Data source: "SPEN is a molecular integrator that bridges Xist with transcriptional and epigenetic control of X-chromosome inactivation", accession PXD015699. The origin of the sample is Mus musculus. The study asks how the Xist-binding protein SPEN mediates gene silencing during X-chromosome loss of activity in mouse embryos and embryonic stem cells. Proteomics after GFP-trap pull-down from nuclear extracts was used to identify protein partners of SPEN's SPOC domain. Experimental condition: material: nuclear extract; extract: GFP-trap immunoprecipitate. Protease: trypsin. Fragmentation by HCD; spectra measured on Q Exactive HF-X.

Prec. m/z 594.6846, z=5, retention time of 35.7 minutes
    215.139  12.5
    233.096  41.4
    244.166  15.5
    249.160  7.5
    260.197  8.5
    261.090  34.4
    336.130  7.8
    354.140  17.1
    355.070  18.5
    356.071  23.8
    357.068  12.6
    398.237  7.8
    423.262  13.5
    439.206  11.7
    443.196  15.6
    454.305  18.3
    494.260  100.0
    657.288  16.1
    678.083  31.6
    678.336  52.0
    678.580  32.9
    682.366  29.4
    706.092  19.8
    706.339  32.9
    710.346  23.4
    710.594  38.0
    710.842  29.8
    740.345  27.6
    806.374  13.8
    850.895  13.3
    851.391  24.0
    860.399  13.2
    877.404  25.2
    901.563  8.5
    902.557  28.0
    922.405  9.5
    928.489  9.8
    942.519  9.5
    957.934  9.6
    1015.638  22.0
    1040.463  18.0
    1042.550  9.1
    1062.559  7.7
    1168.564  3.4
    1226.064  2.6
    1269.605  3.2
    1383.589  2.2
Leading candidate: MEIYRPHKANAEEMTKYHSDDYIK 0.90
Mods: none | Elemental formula: C130H197N35O41S2 | Error: +0.6 ppm | Intensity explained: 26% | Bonds covered: 10 of 23 | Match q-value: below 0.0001 | Protein match: Histone deacetylase 1 (Hdac1, O09106) | Protein positions: 51-74 | Precursor neutral mass: 2968.387 Da | Order not shown by the fragments: M1-E2, I3-K8, N10-M14, S19-D21, I23-K24
Fragment ions: 260.197 [y2], 423.262 [y3], 740.345 [y6], 877.404 [y7], 439.206 [y7++], 1040.463 [y8], 1168.564 [y9], 1269.605 [y10], 922.405 [y15++], 957.934 [y16++], 261.090 [b2], 850.895 [b14++], 233.096 [a2], 851.391 [b14++ iso1]